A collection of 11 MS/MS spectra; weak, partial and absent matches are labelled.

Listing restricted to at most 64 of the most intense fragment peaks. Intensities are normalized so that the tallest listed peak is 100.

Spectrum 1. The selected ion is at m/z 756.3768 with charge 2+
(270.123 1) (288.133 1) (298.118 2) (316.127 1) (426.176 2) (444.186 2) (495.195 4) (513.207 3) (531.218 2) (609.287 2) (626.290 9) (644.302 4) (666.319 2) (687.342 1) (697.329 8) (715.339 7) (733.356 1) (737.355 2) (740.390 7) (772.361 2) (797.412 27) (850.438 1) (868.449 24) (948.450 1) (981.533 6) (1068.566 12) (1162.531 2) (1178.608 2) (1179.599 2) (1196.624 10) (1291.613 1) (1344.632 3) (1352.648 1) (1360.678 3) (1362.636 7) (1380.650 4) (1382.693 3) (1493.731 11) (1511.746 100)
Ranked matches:
  EWQSLAGPHSSK[+72.0211]L 0.75
Assignments: 288.133 (a2) | 298.118 (b2-H2O) | 316.127 (b2) | 426.176 (b3-H2O) | 444.186 (b3) | 513.207 (b4-H2O) | 531.218 (b4) | 626.290 (b5-H2O) | 644.302 (b5) | 687.342 (a6) | 697.329 (b6-H2O) | 715.339 (b6) | 740.390 (y6) | 772.361 (b7) | 797.412 (y7) | 850.438 (y8-H2O) | 868.449 (y8) | 981.533 (y9) | 1068.566 (y10) | 1162.531 (b11-H2O) | 1178.608 (y11-H2O) | 1179.599 (y11-NH3) | 1196.624 (y11) | 1352.648 (a12) | 1362.636 (b12-H2O) | 1380.650 (b12) | 1382.693 (y12) | 1511.746 (precursor)

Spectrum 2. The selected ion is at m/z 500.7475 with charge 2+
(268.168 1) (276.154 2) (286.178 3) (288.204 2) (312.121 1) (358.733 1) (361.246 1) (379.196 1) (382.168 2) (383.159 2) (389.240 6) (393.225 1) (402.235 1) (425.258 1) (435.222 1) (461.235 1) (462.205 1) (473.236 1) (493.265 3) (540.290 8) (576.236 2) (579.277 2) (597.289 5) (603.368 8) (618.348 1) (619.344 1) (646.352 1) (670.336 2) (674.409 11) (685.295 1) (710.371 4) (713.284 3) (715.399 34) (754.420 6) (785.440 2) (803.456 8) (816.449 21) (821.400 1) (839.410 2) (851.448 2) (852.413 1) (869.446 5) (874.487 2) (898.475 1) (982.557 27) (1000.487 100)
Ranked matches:
  MDK[+86.0368]DHLR 0.40
Assignments: 288.204 (y2) | 425.258 (y3) | 435.222 (y6^2) | 540.290 (y4) | 576.236 (b4) | 685.295 (a5) | 713.284 (b5) | 754.420 (y5) | 851.448 (y6-H2O) | 852.413 (y6-NH3) | 869.446 (y6) | 1000.487 (precursor)

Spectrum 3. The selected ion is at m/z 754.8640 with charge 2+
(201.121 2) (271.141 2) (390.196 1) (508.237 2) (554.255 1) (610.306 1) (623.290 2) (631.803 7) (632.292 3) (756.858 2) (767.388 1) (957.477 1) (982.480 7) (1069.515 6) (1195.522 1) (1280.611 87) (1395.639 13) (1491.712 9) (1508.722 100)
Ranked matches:
  IDPNSGGTK[+86.0368]YNEK 0.85
Molecular formula: C64H101N17O25; Share of listed intensity explained: 91%; Bond coverage: 6 of 12
Assignments: 201.121 (a2) | 390.196 (y3) | 631.803 (y11-H2O^2) | 632.292 (y11-NH3^2) | 767.388 (y5) | 982.480 (y8) | 1069.515 (y9) | 1280.611 (y11) | 1395.639 (y12) | 1508.722 (precursor)

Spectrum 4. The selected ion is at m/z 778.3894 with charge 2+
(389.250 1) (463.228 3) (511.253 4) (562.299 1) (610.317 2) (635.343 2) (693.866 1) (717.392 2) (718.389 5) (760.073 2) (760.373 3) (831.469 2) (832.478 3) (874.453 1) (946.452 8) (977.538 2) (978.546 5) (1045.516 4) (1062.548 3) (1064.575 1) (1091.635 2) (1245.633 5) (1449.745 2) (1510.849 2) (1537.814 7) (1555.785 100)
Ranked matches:
  YFK[+72.0211]VWLYHDGR 0.40
Assignments: 511.253 (b3) | 610.317 (b4) | 760.373 (y6) | 946.452 (y7) | 1045.516 (y8) | 1245.633 (y9)

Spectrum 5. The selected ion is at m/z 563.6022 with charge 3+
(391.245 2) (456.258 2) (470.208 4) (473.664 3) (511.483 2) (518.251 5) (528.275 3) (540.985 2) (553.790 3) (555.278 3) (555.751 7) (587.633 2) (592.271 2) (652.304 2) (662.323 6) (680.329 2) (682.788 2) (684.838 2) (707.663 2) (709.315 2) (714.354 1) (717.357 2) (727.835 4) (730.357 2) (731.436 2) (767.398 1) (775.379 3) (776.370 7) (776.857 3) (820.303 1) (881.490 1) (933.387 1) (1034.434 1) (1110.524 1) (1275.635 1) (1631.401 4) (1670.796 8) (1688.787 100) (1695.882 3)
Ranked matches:
  HPMSEYK[+86.0368]SHFSPR 0.35
Assignments: 592.271 (b9^2) | 662.323 (y10^2) | 709.315 (b11^2) | 727.835 (y11^2) | 730.357 (y6) | 776.370 (y12^2) | 1688.787 (precursor)

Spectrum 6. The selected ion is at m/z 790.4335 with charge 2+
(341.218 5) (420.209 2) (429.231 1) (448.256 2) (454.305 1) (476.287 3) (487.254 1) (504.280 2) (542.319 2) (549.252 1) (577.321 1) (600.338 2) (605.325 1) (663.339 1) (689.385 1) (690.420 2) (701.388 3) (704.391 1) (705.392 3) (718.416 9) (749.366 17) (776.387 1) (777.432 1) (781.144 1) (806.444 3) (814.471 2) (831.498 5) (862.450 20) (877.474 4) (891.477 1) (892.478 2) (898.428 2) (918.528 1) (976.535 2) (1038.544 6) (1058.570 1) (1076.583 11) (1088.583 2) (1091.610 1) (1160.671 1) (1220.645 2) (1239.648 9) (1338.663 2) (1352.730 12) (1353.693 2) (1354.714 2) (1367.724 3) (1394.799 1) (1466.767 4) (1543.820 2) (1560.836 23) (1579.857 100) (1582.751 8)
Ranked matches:
  IIDSLFNTVTDK[+86.0368]K 0.25
  IIDSLFNTVTDKK[+86.0368] 0.15
The peaks do not settle the modification site.
Assignments (first sequence): 429.231 (b4) | 542.319 (b5) | 577.321 (y4) | 689.385 (b6) | 777.432 (y6) | 891.477 (y7) | 1038.544 (y8) | 1220.645 (y10-H2O) | 1353.693 (y11) | 1466.767 (y12) | 1579.857 (precursor)

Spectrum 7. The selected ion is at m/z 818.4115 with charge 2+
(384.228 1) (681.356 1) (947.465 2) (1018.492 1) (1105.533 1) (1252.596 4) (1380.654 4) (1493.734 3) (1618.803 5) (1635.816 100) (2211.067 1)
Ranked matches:
  AAIQFSAHEEYK[+86.0368]R 0.40
Assignments: 384.228 (b4) | 681.356 (y4) | 947.465 (y6) | 1018.492 (y7) | 1105.533 (y8) | 1252.596 (y9) | 1380.654 (y10) | 1493.734 (y11) | 1635.816 (precursor)

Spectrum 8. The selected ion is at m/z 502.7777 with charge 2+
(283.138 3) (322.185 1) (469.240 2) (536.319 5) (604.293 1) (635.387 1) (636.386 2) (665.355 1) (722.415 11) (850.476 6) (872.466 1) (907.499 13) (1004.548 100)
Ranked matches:
  PGQSVK[+86.0368]FR 0.90
Molecular formula: C45H73N13O13; Share of listed intensity explained: 97%; Bond coverage: 6 of 7
Assignments: 283.138 (b3) | 322.185 (y2) | 469.240 (b5) | 536.319 (y3) | 635.387 (y4) | 665.355 (b6-H2O) | 722.415 (y5) | 850.476 (y6) | 907.499 (y7) | 1004.548 (precursor)

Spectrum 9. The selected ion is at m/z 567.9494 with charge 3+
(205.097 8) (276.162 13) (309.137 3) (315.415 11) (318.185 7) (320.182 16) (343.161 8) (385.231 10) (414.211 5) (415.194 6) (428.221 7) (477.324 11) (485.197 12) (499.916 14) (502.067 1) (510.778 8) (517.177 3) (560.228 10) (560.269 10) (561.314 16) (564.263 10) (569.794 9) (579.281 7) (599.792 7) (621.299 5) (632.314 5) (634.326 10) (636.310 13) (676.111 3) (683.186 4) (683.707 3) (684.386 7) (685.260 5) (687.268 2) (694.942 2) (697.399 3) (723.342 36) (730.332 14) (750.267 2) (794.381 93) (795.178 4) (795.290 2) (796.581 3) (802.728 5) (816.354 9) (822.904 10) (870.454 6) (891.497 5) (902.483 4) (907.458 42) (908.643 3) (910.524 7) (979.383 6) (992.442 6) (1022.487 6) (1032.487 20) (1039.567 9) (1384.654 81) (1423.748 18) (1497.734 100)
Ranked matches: none found

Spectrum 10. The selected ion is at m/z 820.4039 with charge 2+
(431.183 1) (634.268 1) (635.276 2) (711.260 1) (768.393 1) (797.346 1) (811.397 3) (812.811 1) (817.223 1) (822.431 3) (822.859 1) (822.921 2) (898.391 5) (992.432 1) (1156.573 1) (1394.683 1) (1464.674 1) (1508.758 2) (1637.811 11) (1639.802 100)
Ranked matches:
  MPLSK[+86.0368]VTYSEENR 0.35
Assignments: 634.268 (y5) | 797.346 (y6) | 811.397 (precursor-H2O^2) | 898.391 (y7) | 1394.683 (y11-NH3) | 1508.758 (y12) | 1639.802 (precursor)

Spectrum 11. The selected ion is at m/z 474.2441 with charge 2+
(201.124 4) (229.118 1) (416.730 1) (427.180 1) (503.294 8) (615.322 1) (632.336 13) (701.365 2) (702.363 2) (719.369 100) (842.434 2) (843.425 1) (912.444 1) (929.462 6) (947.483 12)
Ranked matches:
  DISENK[+86.0368]R 0.85
Molecular formula: C38H66N12O16; Share of listed intensity explained: 91%; Bond coverage: 4 of 6
Assignments: 201.124 (a2) | 229.118 (b2) | 416.730 (y6^2) | 427.180 (b4-H2O) | 503.294 (y3) | 632.336 (y4) | 701.365 (y5-H2O) | 719.369 (y5) | 947.483 (precursor)

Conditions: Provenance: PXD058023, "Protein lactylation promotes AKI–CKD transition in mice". The sample is from Mus musculus. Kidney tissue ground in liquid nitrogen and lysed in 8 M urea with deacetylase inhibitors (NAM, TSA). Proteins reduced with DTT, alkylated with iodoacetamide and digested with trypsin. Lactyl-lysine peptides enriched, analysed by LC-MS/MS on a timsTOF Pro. Enzymatic digestion was performed using trypsin. These spectra were measured on timsTOF Pro. These are deconvoluted peaks, so an ion of higher charge, the precursor included, can appear at its 1+ m/z.